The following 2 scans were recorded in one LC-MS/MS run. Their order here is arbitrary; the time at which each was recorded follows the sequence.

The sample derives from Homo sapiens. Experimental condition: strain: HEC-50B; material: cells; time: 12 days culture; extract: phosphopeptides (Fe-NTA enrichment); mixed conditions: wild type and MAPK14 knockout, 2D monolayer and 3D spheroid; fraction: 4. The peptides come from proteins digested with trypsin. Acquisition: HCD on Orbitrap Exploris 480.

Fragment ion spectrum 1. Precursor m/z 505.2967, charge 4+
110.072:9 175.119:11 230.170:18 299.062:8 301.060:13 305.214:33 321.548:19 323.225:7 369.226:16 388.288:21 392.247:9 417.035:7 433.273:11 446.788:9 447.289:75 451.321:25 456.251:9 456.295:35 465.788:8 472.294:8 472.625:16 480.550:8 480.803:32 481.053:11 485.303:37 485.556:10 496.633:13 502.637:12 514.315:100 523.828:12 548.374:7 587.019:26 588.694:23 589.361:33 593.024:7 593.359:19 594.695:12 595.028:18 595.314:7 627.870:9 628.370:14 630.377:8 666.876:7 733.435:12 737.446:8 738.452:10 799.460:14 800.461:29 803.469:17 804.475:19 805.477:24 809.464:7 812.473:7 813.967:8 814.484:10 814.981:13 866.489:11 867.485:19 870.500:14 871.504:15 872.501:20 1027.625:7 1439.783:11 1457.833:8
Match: (tmtpro)-SK(tmtpro)S(ph)PPPERK(tmtpro)
Probability correct: 0.99
Matched peaks:
* 514.315 = y6++
* 447.289 = b3-H3PO4++
* 305.214 = whole tag
* 480.803 = precursor-H3PO4++++
* 451.321 = y1
* 481.053 = precursor-H3PO4++++ isotope
* 392.247 = b1
* 813.967 = y8++
* 465.788 = y5++
* 1027.625 = y6
Recorded at 30.9 min

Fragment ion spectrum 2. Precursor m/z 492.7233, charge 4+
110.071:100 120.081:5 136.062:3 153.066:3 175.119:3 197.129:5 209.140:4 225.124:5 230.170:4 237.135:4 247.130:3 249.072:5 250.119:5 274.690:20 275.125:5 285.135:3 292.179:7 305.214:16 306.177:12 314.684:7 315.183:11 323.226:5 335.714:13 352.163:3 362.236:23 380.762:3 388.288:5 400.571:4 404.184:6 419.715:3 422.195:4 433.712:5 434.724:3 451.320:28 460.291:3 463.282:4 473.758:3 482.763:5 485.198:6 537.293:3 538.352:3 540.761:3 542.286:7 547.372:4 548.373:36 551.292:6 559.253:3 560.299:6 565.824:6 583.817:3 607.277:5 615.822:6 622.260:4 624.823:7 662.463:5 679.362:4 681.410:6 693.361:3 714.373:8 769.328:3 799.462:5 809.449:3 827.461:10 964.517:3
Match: (tmtpro)-GES(ph)PGLHHFHHVDD
Probability correct: 0.99
Matched peaks:
* 110.071 = immonium H
* 362.236 = b1
* 305.214 = whole tag
* 827.461 = b6-H3PO4
* 714.373 = b5-H3PO4
* 542.286 = int(PGLHH)
* 624.823 = b9-H3PO4++
* 551.292 = b8-H3PO4++
* 560.299 = b3-H3PO4
* 485.198 = y4
* 482.763 = b7-H3PO4++
* 120.081 = immonium F
* 607.277 = y10++
* 249.072 = y2
* 622.260 = y5
* 422.195 = int(HHF)
* 463.282 = a2
* 559.253 = int(HHFH)
* 964.517 = b7-H3PO4
* 769.328 = y6
* 693.361 = b10-H3PO4++
* 352.163 = int(HVD)
Recorded at 31.2 min